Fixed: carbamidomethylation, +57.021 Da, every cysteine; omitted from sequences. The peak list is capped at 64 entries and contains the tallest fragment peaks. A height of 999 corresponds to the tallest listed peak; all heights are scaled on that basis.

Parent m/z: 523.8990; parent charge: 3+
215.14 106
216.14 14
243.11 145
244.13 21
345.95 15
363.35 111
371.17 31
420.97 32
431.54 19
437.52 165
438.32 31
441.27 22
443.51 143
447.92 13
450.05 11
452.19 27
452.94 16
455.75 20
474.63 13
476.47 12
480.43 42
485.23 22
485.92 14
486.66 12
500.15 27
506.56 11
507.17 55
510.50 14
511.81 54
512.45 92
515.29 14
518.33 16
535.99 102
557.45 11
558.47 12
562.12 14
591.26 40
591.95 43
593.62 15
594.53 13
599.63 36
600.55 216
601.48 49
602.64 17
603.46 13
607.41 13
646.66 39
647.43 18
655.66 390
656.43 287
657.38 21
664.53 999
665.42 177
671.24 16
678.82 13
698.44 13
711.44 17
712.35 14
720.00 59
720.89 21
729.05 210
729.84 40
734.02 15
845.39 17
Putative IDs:
#1 LEQETEDFHHER	0.99
Formula: C66H96N20O25 | Calculated monoisotopic mass: 1568.6855 Da | Mass error: -6.6 ppm | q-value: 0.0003 | Source protein: Uncharacterized protein (CHLRE_02g108450v5, A8I3Q0) | Residues: 66-77 | Observed mass: 1568.675 Da
Annotation:
215.14 106 a2
216.14 14 ?
243.11 145 b2
244.13 21 ?
345.95 15 ?
363.35 111 y5++
371.17 31 b3
420.97 32 y6++
431.54 19 ?
437.52 165 y10-H2O+++ or y10-NH3+++
438.32 31 ?
441.27 22 y3
443.51 143 y10+++
447.92 13 ?
450.05 11 ?
452.19 27 ?
452.94 16 ?
455.75 20 ?
474.63 13 ?
476.47 12 ?
480.43 42 ?
485.23 22 y7++
485.92 14 ?
486.66 12 ?
500.15 27 b4
506.56 11 ?
507.17 55 ?
510.50 14 ?
511.81 54 ?
512.45 92 ?
515.29 14 ?
518.33 16 ?
535.99 102 y8++
557.45 11 ?
558.47 12 ?
562.12 14 ?
591.26 40 ?
591.95 43 ?
593.62 15 ?
594.53 13 ?
599.63 36 ?
600.55 216 y9++
601.48 49 ?
602.64 17 ?
603.46 13 ?
607.41 13 ?
646.66 39 ?
647.43 18 ?
655.66 390 y10-H2O++ or y10-NH3++
656.43 287 ?
657.38 21 ?
664.53 999 y10++
665.42 177 ?
671.24 16 ?
678.82 13 ?
698.44 13 ?
711.44 17 ?
712.35 14 ?
720.00 59 ?
720.89 21 ?
729.05 210 y11++
729.84 40 ?
734.02 15 ?
845.39 17 ?

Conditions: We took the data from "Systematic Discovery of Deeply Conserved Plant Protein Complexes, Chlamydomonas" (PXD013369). The sample under study is from Chlamydomonas reinhardtii. Sample conditions: run type: fraction series; strain: UTEX 2337 (cell wall-less); material: whole cells; extract: nuclear extract (CelLytic PN kit); method: size exclusion fractionation (BioSep-SEC-s4000), Orbitrap Fusion; fraction: 34. Proteolysis: trypsin. Fragment masses are of low resolution, good to about 0.5 m/z.